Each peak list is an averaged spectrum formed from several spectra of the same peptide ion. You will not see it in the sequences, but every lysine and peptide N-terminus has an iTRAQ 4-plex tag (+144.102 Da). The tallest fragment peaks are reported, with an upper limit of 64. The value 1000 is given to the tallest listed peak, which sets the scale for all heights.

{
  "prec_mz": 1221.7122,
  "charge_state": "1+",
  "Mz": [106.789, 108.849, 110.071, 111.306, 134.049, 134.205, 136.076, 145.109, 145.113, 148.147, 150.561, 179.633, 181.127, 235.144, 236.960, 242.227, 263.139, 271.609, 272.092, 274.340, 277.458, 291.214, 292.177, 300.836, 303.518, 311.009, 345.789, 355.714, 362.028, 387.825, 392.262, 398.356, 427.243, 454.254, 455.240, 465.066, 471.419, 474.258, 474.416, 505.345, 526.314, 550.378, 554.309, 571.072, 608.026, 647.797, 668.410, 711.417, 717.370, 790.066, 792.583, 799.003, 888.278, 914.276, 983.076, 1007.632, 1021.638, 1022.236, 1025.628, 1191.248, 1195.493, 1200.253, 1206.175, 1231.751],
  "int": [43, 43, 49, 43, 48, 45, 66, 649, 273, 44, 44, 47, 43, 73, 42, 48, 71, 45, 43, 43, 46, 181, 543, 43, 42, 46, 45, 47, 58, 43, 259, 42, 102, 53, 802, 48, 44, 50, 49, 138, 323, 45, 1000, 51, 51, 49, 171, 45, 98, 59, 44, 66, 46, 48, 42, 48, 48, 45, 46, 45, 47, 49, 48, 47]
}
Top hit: FYVYLTK, confident, 99%
Theoretical neutral mass: 1220.7049 Da
Protein's organism: Plasmodium falciparum
What each peak is:
ion	m/z
b3	554.309
b2	455.240
tag ion	145.109
b1	292.177
a3	526.314
y2	392.262
y1	291.214
y4	668.410
y3	505.345
a2	427.243
b4	717.370
internal-YV-28	235.144
internal-YV	263.139
imm Y	136.076

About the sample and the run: Species: Plasmodium falciparum. Fragmentation type: HCD.